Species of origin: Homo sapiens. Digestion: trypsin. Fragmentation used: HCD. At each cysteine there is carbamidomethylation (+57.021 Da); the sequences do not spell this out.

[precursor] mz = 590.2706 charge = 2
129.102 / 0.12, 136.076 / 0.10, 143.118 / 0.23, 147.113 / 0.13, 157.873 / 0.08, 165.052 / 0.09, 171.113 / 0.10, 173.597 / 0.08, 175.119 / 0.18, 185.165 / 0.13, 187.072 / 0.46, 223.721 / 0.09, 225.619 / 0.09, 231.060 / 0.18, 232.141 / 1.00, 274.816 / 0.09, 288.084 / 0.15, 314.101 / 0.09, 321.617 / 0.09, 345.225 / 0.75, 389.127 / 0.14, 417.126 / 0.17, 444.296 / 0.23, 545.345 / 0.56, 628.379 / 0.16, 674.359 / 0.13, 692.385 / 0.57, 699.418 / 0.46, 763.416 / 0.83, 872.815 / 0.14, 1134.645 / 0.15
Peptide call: DDGEAM[Oxidation]TVLGR (prob. 0.99)
Modified residues: oxidation on M6 | Protein's organism: Homo sapiens | Observed mass: 1178.527 Da
Peak assignments: 143.12: LG-CO internal; 171.11: LG internal; 175.12: y(1); 187.07: GE internal; 231.06: b(2); 232.14: y(2); 288.08: b(3); 345.23: y(3); 417.13: b(4); 444.30: y(4); 545.35: y(5); 628.38: y(6)-CH4SO; 674.36: y(6)-H2O; 692.39: y(6); 699.42: y(7)-CH4SO; 763.42: y(7)